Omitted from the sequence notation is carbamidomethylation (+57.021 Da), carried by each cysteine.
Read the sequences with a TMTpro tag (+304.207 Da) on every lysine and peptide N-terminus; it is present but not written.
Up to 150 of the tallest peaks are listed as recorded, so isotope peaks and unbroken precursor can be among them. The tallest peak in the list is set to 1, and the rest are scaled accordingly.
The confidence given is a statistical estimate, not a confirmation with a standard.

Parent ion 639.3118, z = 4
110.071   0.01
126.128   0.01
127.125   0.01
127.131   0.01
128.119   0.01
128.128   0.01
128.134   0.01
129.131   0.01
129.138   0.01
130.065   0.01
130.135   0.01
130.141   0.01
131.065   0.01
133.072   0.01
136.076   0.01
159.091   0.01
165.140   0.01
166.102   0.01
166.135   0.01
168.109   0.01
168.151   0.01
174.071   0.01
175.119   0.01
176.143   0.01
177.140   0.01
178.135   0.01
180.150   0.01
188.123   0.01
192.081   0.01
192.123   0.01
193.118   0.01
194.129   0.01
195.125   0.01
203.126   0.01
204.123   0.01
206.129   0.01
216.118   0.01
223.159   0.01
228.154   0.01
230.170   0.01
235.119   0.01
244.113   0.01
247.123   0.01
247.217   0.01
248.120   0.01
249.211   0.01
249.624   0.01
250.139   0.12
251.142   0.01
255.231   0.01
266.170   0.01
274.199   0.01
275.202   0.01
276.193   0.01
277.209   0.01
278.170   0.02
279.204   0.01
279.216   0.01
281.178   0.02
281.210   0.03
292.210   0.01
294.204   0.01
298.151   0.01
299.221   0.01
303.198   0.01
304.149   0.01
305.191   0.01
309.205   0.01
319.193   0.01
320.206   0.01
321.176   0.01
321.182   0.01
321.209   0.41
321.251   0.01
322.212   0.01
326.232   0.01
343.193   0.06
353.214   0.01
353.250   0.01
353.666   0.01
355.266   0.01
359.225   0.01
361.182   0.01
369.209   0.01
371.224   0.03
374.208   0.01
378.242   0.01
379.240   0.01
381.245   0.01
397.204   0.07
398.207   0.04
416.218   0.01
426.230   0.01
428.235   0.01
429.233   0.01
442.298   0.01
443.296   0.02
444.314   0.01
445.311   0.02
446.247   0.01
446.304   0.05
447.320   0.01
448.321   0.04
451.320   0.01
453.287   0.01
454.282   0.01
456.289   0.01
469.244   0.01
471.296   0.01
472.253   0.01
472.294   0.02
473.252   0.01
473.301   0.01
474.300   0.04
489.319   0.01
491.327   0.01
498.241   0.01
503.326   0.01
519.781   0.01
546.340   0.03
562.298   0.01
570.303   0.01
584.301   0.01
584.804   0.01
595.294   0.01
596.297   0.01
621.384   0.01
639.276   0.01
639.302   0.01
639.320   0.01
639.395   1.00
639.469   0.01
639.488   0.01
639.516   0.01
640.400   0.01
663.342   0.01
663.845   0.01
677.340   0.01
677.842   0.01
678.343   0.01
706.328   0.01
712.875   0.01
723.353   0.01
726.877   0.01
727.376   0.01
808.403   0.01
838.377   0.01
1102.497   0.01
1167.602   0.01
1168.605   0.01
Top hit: VSREDFEWVYTDQPHADR
Probability correct: 90%
Intensity explained: 6%
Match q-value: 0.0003
Protein's organism: Homo sapiens
Assignments: 175.119 = y1+, 361.182 = y3+, 498.241 = y4+, 249.624 = y4++, 595.294 = y5+, 298.151 = y5++, 723.353 = y6+, 838.377 = y7+, 1102.497 = y9+, 446.247 = b5++, 519.781 = b6++, 1167.602 = b7+, 584.301 = b7++, 677.340 = b8++, 726.877 = b9++, 808.403 = b10++, 706.328 = y6-NH3+, 353.666 = y6-NH3++, 110.071 = immonium H, 136.076 = immonium Y, 159.091 = immonium W, 126.128 = reporter, 127.125 = reporter, 127.131 = reporter, 128.128 = reporter, 128.134 = reporter, 129.131 = reporter, 129.138 = reporter, 130.135 = reporter, 130.141 = reporter, 584.804 = b7++ iso1, 596.297 = y5+ iso1, 677.842 = b8++ iso1, 678.343 = b8++ iso2, 727.376 = b9++ iso1, 1168.605 = b7+ iso1

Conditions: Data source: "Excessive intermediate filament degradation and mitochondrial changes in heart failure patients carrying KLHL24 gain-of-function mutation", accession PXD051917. Sample origin: Homo sapiens. Digestion: trypsin. Instrument: Orbitrap Exploris 480, HCD.